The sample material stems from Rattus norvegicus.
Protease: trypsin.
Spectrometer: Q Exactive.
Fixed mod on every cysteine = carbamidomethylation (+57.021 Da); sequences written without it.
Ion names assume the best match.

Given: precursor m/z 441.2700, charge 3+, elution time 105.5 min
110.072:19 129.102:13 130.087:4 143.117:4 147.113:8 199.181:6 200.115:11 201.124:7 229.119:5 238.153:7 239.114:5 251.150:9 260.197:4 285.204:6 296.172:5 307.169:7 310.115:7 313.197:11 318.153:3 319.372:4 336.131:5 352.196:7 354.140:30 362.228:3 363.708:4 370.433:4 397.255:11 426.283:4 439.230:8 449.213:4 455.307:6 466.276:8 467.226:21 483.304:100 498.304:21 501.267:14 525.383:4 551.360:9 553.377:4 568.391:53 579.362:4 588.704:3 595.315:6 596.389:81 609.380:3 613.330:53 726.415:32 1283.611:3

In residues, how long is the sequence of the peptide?
11 residues long.

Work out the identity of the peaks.
* 110.072 = imm. H
* 129.102 = y1-H2O
* 130.087 = y1-NH3
* 147.113 = y1
* 200.115 = b1
* 201.124 = int(LD-CO)
* 229.119 = int(LD)
* 239.114 = int(TH)
* 251.150 = int(HL)
* 260.197 = y2
* 285.204 = a2
* 296.172 = b2-NH3
* 307.169 = y5++
* 313.197 = b2
* 336.131 = int(DTH-H2O)
* 352.196 = int(THL)
* 354.140 = int(DTH)
* 363.708 = y6++
* 397.255 = y3
* 426.283 = b3
* 455.307 = a4
* 466.276 = b4-NH3
* 467.226 = int(LDTH)
* 483.304 = b4
* 498.304 = y4
* 568.391 = a5
* 579.362 = b5-NH3
* 595.315 = y5-H2O
* 596.389 = b5
* 613.330 = y5
* 726.415 = y6

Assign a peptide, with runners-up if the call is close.
#1 [Carbamyl]-RILGLLDTHLK [fairly confident]